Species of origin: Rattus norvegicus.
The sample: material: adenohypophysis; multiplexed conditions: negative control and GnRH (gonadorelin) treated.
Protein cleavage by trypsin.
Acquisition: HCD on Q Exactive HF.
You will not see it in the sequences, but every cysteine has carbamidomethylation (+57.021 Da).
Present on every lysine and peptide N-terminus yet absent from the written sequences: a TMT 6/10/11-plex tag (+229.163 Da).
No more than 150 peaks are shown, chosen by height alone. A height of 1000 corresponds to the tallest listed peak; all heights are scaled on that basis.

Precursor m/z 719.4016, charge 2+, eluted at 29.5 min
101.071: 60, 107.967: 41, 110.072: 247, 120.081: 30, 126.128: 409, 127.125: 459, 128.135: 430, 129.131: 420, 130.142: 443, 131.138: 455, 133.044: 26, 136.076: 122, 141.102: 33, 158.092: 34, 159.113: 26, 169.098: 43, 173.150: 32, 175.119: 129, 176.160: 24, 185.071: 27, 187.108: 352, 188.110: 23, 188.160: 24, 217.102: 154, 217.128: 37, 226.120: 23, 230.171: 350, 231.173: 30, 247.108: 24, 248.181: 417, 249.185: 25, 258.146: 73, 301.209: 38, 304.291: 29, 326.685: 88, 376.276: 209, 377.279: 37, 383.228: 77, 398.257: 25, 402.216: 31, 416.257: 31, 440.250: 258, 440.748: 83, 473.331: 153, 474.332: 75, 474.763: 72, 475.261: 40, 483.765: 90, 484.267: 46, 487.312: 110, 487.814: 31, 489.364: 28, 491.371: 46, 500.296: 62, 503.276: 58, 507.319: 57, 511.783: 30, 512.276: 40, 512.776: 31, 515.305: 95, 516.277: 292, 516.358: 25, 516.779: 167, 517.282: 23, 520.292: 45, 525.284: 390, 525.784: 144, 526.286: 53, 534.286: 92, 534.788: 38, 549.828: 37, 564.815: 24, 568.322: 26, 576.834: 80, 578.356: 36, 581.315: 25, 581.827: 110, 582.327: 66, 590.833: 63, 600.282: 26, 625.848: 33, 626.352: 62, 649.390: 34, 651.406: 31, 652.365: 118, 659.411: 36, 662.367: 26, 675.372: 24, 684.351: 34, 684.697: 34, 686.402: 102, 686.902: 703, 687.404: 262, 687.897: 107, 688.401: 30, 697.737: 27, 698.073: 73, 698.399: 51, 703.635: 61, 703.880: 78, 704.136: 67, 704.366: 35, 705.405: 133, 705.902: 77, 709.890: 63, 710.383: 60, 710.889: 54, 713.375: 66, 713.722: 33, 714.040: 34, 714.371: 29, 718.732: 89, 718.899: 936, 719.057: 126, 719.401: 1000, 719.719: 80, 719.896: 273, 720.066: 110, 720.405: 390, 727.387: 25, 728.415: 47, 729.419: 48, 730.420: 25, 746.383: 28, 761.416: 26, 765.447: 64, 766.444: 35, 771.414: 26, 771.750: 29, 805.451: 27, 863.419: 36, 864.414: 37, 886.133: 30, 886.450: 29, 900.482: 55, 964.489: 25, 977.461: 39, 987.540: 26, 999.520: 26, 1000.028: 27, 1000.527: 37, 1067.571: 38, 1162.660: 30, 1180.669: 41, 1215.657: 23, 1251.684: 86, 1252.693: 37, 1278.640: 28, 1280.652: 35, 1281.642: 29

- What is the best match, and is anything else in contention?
  AVDHINSTIAPA
ID confidence: 0.99

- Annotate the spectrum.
  y2 at 187.108, y3 at 258.146, b1 at 301.209, b3 at 515.305, b4 at 652.365, b5 at 765.447, b6^2+ at 440.250, b7^2+ at 483.765, b8 at 1067.571, b8^2+ at 534.286, b9 at 1180.669, b9^2+ at 590.833, b10 at 1251.684, b10^2+ at 626.352, y2-18 at 169.098, b7-18^2+ at 474.763, b8-18^2+ at 525.284, b9-18 at 1162.660, b9-18^2+ at 581.827, a3 at 487.312, precursor^2+ at 719.401, TIAP internal at 383.228, imm(H) at 110.072, tag ion at 230.171, tag reporter at 126.128, tag reporter at 127.125, tag reporter at 128.135, tag reporter at 129.131, tag reporter at 130.142, tag reporter at 131.138, y2 iso1 at 188.110, tag ion iso1 at 231.173, b6^2+ iso1 at 440.748, b7-18^2+ iso1 at 475.261, b7^2+ iso1 at 484.267, b8-18^2+ iso1 at 525.784, b8-18^2+ iso2 at 526.286, b8^2+ iso1 at 534.788, b9-18^2+ iso1 at 582.327, precursor^2+ iso1 at 719.896, b5 iso1 at 766.444, b10 iso1 at 1252.693

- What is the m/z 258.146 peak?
  The m/z 258.146 peak is y3, meaning the last 3 residues (APA), charge 1+.

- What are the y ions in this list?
  y2 and y3.